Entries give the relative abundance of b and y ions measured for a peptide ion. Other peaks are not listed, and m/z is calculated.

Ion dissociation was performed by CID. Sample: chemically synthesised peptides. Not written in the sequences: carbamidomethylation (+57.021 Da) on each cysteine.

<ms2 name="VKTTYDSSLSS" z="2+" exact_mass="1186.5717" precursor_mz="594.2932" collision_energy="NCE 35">
<msms>
<p mz="193.082" intensity="170" ann="y2"/>
<p mz="228.171" intensity="90" ann="b2"/>
<p mz="306.166" intensity="30" ann="y3"/>
<p mz="329.218" intensity="40" ann="b3"/>
<p mz="393.198" intensity="40" ann="y4"/>
<p mz="430.266" intensity="90" ann="b4"/>
<p mz="441.714" intensity="20" ann="b8²⁺"/>
<p mz="480.230" intensity="140" ann="y5"/>
<p mz="498.256" intensity="80" ann="b9²⁺"/>
<p mz="541.772" intensity="700" ann="b10²⁺"/>
<p mz="544.759" intensity="30" ann="y10²⁺"/>
<p mz="708.356" intensity="250" ann="b6"/>
<p mz="758.320" intensity="140" ann="y7"/>
<p mz="795.388" intensity="190" ann="b7"/>
<p mz="859.368" intensity="50" ann="y8"/>
<p mz="882.420" intensity="150" ann="b8"/>
<p mz="960.416" intensity="190" ann="y9"/>
<p mz="995.504" intensity="1000" ann="b9"/>
<p mz="1082.536" intensity="130" ann="b10"/>
<p mz="1088.511" intensity="20" ann="y10"/>
</msms>
</ms2>

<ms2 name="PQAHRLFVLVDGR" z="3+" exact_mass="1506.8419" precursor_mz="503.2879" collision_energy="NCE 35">
<msms>
<p mz="175.119" intensity="20" ann="y1"/>
<p mz="217.611" intensity="40" ann="b4²⁺"/>
<p mz="226.119" intensity="120" ann="b2"/>
<p mz="232.140" intensity="450" ann="y2"/>
<p mz="280.164" intensity="10" ann="y5²⁺"/>
<p mz="295.662" intensity="40" ann="b5²⁺"/>
<p mz="297.156" intensity="40" ann="b3"/>
<p mz="329.698" intensity="20" ann="y6²⁺"/>
<p mz="347.167" intensity="80" ann="y3"/>
<p mz="352.204" intensity="60" ann="b6²⁺"/>
<p mz="403.232" intensity="30" ann="y7²⁺"/>
<p mz="425.738" intensity="290" ann="b7²⁺"/>
<p mz="434.215" intensity="50" ann="b4"/>
<p mz="446.236" intensity="190" ann="y4"/>
<p mz="459.774" intensity="30" ann="y8²⁺"/>
<p mz="475.272" intensity="360" ann="b8²⁺"/>
<p mz="531.814" intensity="150" ann="b9²⁺"/>
<p mz="537.825" intensity="50" ann="y9²⁺"/>
<p mz="559.320" intensity="220" ann="y5"/>
<p mz="581.348" intensity="60" ann="b10²⁺"/>
<p mz="590.316" intensity="30" ann="b5"/>
<p mz="606.354" intensity="180" ann="y10²⁺"/>
<p mz="638.862" intensity="920" ann="b11²⁺"/>
<p mz="641.873" intensity="1000" ann="y11²⁺"/>
<p mz="658.388" intensity="110" ann="y6"/>
<p mz="667.372" intensity="30" ann="b12²⁺"/>
<p mz="703.400" intensity="20" ann="b6"/>
<p mz="705.902" intensity="200" ann="y12²⁺"/>
<p mz="805.457" intensity="30" ann="y7"/>
<p mz="850.468" intensity="40" ann="b7"/>
<p mz="918.541" intensity="20" ann="y8"/>
<p mz="949.537" intensity="30" ann="b8"/>
</msms>
</ms2>

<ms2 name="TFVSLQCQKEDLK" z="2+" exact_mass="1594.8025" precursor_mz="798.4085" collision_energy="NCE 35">
<msms>
<p mz="249.123" intensity="170" ann="b2"/>
<p mz="260.197" intensity="330" ann="y2"/>
<p mz="348.192" intensity="60" ann="b3"/>
<p mz="375.224" intensity="100" ann="y3"/>
<p mz="435.224" intensity="40" ann="b4"/>
<p mz="460.729" intensity="10" ann="y7²⁺"/>
<p mz="504.266" intensity="170" ann="y4"/>
<p mz="524.758" intensity="30" ann="y8²⁺"/>
<p mz="546.779" intensity="10" ann="b9²⁺"/>
<p mz="548.308" intensity="50" ann="b5"/>
<p mz="581.300" intensity="70" ann="y9²⁺"/>
<p mz="611.300" intensity="20" ann="b10²⁺"/>
<p mz="624.816" intensity="450" ann="y10²⁺"/>
<p mz="632.361" intensity="150" ann="y5"/>
<p mz="668.814" intensity="130" ann="b11²⁺"/>
<p mz="674.350" intensity="690" ann="y11²⁺"/>
<p mz="676.366" intensity="60" ann="b6"/>
<p mz="725.356" intensity="40" ann="b12²⁺"/>
<p mz="747.885" intensity="80" ann="y12²⁺"/>
<p mz="760.420" intensity="110" ann="y6"/>
<p mz="836.397" intensity="40" ann="b7"/>
<p mz="920.451" intensity="510" ann="y7"/>
<p mz="964.456" intensity="50" ann="b8"/>
<p mz="1048.509" intensity="440" ann="y8"/>
<p mz="1092.551" intensity="60" ann="b9"/>
<p mz="1161.593" intensity="250" ann="y9"/>
<p mz="1221.593" intensity="170" ann="b10"/>
<p mz="1248.625" intensity="570" ann="y10"/>
<p mz="1336.620" intensity="1000" ann="b11"/>
<p mz="1347.694" intensity="130" ann="y11"/>
<p mz="1449.704" intensity="230" ann="b12"/>
</msms>
</ms2>

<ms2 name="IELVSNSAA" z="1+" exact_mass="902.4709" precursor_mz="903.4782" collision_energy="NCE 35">
<msms>
<p mz="356.218" intensity="68" ann="b3"/>
<p mz="449.199" intensity="227" ann="y5"/>
<p mz="455.286" intensity="159" ann="b4"/>
<p mz="542.318" intensity="80" ann="b5"/>
<p mz="548.267" intensity="114" ann="y6"/>
<p mz="656.361" intensity="227" ann="b6"/>
<p mz="661.352" intensity="205" ann="y7"/>
<p mz="743.393" intensity="455" ann="b7"/>
<p mz="814.430" intensity="1000" ann="b8"/>
</msms>
</ms2>

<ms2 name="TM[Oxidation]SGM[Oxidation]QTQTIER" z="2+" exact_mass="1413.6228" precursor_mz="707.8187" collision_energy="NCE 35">
<msms>
<p mz="249.090" intensity="128" ann="b2"/>
<p mz="304.162" intensity="244" ann="y2"/>
<p mz="336.122" intensity="51" ann="b3"/>
<p mz="393.144" intensity="26" ann="b4"/>
<p mz="417.246" intensity="167" ann="y3"/>
<p mz="518.293" intensity="449" ann="y4"/>
<p mz="540.179" intensity="64" ann="b5"/>
<p mz="583.777" intensity="90" ann="y10²⁺"/>
<p mz="646.352" intensity="244" ann="y5"/>
<p mz="657.295" intensity="128" ann="y11²⁺"/>
<p mz="668.238" intensity="115" ann="b6"/>
<p mz="747.400" intensity="295" ann="y6"/>
<p mz="769.286" intensity="51" ann="b7"/>
<p mz="875.458" intensity="244" ann="y7"/>
<p mz="897.344" intensity="115" ann="b8"/>
<p mz="998.392" intensity="38" ann="b9"/>
<p mz="1022.494" intensity="103" ann="y8"/>
<p mz="1079.515" intensity="244" ann="y9"/>
<p mz="1111.476" intensity="115" ann="b10"/>
<p mz="1166.547" intensity="1000" ann="y10"/>
<p mz="1240.518" intensity="77" ann="b11"/>
</msms>
</ms2>

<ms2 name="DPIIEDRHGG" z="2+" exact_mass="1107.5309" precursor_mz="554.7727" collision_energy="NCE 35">
<msms>
<p mz="213.087" intensity="10" ann="b2"/>
<p mz="270.120" intensity="10" ann="y3"/>
<p mz="326.171" intensity="110" ann="b3"/>
<p mz="392.191" intensity="30" ann="y7²⁺"/>
<p mz="426.221" intensity="100" ann="y4"/>
<p mz="439.255" intensity="50" ann="b4"/>
<p mz="448.733" intensity="90" ann="y8²⁺"/>
<p mz="488.746" intensity="90" ann="b8²⁺"/>
<p mz="497.259" intensity="1000" ann="y9²⁺"/>
<p mz="517.257" intensity="50" ann="b9²⁺"/>
<p mz="541.248" intensity="60" ann="y5"/>
<p mz="568.298" intensity="30" ann="b5"/>
<p mz="670.290" intensity="220" ann="y6"/>
<p mz="683.325" intensity="50" ann="b6"/>
<p mz="783.374" intensity="240" ann="y7"/>
<p mz="839.426" intensity="30" ann="b7"/>
<p mz="896.458" intensity="30" ann="y8"/>
</msms>
</ms2>

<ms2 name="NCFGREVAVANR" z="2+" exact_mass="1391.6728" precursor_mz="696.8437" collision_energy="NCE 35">
<msms>
<p mz="275.081" intensity="158" ann="b2"/>
<p mz="360.199" intensity="263" ann="y3"/>
<p mz="422.149" intensity="105" ann="b3"/>
<p mz="459.267" intensity="263" ann="y4"/>
<p mz="486.273" intensity="53" ann="y9²⁺"/>
<p mz="530.305" intensity="368" ann="y5"/>
<p mz="559.807" intensity="316" ann="y10²⁺"/>
<p mz="629.373" intensity="474" ann="y6"/>
<p mz="635.272" intensity="211" ann="b5"/>
<p mz="639.822" intensity="158" ann="y11²⁺"/>
<p mz="758.416" intensity="421" ann="y7"/>
<p mz="764.314" intensity="263" ann="b6"/>
<p mz="863.383" intensity="158" ann="b7"/>
<p mz="934.420" intensity="1000" ann="b8"/>
<p mz="1033.488" intensity="526" ann="b9"/>
<p mz="1104.526" intensity="263" ann="b10"/>
<p mz="1218.568" intensity="421" ann="b11"/>
</msms>
</ms2>

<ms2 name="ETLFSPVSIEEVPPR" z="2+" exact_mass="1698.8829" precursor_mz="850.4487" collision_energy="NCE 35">
<msms>
<p mz="344.182" intensity="40" ann="b3"/>
<p mz="369.224" intensity="1000" ann="y3"/>
<p mz="463.751" intensity="30" ann="y8²⁺"/>
<p mz="468.293" intensity="80" ann="y4"/>
<p mz="491.250" intensity="70" ann="b4"/>
<p mz="513.285" intensity="10" ann="y9²⁺"/>
<p mz="561.811" intensity="80" ann="y10²⁺"/>
<p mz="578.282" intensity="110" ann="b5"/>
<p mz="597.336" intensity="70" ann="y5"/>
<p mz="605.327" intensity="60" ann="y11²⁺"/>
<p mz="675.335" intensity="50" ann="b6"/>
<p mz="678.862" intensity="60" ann="y12²⁺"/>
<p mz="726.378" intensity="390" ann="y6"/>
<p mz="735.404" intensity="190" ann="y13²⁺"/>
<p mz="774.403" intensity="130" ann="b7"/>
<p mz="785.927" intensity="180" ann="y14²⁺"/>
<p mz="839.462" intensity="160" ann="y7"/>
<p mz="861.435" intensity="30" ann="b8"/>
<p mz="926.494" intensity="270" ann="y8"/>
<p mz="974.519" intensity="100" ann="b9"/>
<p mz="1025.563" intensity="70" ann="y9"/>
<p mz="1103.562" intensity="50" ann="b10"/>
<p mz="1122.615" intensity="800" ann="y10"/>
<p mz="1209.647" intensity="500" ann="y11"/>
<p mz="1232.604" intensity="60" ann="b11"/>
<p mz="1331.673" intensity="750" ann="b12"/>
<p mz="1356.716" intensity="120" ann="y12"/>
<p mz="1469.800" intensity="10" ann="y13"/>
<p mz="1525.778" intensity="10" ann="b14"/>
</msms>
</ms2>